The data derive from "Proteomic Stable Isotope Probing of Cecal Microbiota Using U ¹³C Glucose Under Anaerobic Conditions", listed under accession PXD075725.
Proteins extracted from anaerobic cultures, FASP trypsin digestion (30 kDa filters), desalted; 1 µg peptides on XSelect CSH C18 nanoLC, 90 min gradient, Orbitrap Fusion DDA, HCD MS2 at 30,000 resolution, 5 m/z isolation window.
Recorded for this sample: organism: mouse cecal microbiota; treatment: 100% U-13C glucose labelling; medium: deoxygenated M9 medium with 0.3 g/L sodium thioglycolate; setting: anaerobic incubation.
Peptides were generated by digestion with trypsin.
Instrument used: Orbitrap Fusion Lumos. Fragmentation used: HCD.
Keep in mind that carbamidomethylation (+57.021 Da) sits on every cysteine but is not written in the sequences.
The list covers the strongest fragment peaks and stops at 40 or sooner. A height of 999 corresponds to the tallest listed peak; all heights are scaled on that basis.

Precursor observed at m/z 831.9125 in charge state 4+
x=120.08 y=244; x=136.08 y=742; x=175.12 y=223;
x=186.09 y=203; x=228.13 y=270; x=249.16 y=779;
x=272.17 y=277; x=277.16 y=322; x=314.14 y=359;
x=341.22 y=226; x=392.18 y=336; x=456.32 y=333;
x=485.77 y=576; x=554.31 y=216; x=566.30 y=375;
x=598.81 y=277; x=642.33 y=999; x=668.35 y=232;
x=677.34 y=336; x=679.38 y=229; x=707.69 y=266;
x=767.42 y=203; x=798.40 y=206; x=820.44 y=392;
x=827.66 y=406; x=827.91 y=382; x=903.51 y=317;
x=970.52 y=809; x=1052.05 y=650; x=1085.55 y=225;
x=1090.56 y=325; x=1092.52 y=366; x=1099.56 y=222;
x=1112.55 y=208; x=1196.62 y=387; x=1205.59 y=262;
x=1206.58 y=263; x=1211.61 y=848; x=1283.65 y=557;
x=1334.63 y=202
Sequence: ANTLFDKIWDSHVVQHVEDGPEQLYIDR
P(correct): 90%
Mods: none | Molecular formula: C149H222N40O47 | Calculated monoisotopic mass: 3323.6211 Da | Mass error: -0.1 ppm | Matched intensity: 30% | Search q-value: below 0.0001
Assignments:
F immonium: 120.08
Y immonium: 136.08
y1: 175.12
b2: 186.09
int YID: 392.18
y4: 566.30
y5: 679.38
y18 3+: 707.69
prec-NH3 4+: 827.66
prec-NH3 4+ isotope: 827.91
b8: 903.51
y9: 1090.56
y10: 1205.59
y11: 1334.63